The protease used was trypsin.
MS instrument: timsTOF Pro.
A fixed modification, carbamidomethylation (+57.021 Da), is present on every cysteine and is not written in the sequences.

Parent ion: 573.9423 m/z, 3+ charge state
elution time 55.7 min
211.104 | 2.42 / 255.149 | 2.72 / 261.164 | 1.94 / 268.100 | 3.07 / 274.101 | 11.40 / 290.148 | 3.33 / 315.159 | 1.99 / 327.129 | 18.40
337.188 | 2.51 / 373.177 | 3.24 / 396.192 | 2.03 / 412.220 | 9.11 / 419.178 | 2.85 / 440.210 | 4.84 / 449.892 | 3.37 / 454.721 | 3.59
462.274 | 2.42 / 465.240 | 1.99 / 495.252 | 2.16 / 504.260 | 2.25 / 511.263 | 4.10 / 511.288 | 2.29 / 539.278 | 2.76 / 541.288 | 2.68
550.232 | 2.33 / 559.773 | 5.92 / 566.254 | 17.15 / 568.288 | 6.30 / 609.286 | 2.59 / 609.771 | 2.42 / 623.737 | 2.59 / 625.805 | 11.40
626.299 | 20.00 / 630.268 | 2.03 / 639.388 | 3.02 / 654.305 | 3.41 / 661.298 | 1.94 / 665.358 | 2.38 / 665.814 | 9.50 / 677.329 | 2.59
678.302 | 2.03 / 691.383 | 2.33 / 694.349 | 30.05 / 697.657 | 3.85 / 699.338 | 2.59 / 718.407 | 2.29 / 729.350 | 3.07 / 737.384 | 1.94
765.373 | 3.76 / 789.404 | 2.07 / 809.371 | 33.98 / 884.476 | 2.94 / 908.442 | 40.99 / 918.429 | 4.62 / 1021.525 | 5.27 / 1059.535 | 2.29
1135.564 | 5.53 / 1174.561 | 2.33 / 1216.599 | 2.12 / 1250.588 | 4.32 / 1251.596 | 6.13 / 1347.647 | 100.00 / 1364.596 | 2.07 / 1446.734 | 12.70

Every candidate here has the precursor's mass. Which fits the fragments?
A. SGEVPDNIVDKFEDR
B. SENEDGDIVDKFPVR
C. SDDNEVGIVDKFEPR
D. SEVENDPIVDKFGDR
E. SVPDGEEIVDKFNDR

(A)

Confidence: 99%
Peak identities: b3 at 274.10 | y2 at 290.15 | internal PDN at 327.13 | b4 at 373.18 | y6-18(2+) at 396.19 | y3 at 419.18 | internal PDNI at 440.21 | y7(2+) at 454.72 | y8(2+) at 511.26 | internal PDNIV at 539.28 | y9-17(2+) at 559.77 | y4 at 566.25 | y9(2+) at 568.29 | y10(2+) at 625.81 | internal PDNIVD at 654.31 | y11-17(2+) at 665.81 | y5-17 at 677.33 | y5 at 694.35 | y6 at 809.37 | y7 at 908.44 | y8 at 1021.53 | y9 at 1135.56 | y10 at 1250.59 | y10 M+1 at 1251.60 | y11 at 1347.65 | y12 at 1446.73